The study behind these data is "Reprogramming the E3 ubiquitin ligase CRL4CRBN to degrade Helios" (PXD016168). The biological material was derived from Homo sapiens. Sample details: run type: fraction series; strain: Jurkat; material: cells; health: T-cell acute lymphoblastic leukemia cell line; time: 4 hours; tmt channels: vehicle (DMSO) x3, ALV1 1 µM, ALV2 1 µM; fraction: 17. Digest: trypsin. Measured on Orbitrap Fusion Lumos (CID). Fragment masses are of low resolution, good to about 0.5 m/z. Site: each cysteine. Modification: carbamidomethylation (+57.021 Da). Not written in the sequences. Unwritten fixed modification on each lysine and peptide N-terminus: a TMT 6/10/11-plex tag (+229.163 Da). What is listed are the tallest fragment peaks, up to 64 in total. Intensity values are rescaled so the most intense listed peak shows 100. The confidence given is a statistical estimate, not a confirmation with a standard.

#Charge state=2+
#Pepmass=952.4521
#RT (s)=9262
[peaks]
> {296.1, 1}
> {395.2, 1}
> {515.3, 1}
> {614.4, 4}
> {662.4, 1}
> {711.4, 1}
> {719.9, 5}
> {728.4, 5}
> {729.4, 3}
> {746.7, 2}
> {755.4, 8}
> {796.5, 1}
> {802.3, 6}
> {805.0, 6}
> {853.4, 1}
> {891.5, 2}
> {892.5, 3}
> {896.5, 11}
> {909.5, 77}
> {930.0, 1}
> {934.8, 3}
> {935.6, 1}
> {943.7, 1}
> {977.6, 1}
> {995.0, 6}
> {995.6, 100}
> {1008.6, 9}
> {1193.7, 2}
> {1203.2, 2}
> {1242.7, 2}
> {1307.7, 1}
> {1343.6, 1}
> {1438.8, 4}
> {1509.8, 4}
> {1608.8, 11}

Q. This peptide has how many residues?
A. The peptide has 15 residues.

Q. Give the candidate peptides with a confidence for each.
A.
1. DSETSFVPTNMAVNY (confident, 99%)

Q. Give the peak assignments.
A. 662.4 = b4 | 711.4 = y6 | 891.5 = y8-H2O | 892.5 = y8-NH3 | 896.5 = b6 | 909.5 = y8 | 995.6 = b7 | 1008.6 = y9 | 1193.7 = b9 | 1307.7 = b10 | 1438.8 = b11 | 1509.8 = b12 | 1608.8 = b13

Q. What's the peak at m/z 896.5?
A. The annotation at m/z 896.5 is b6, which stands for the first 6 residues (DSETSF), charge 1+.

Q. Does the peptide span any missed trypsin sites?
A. Zero.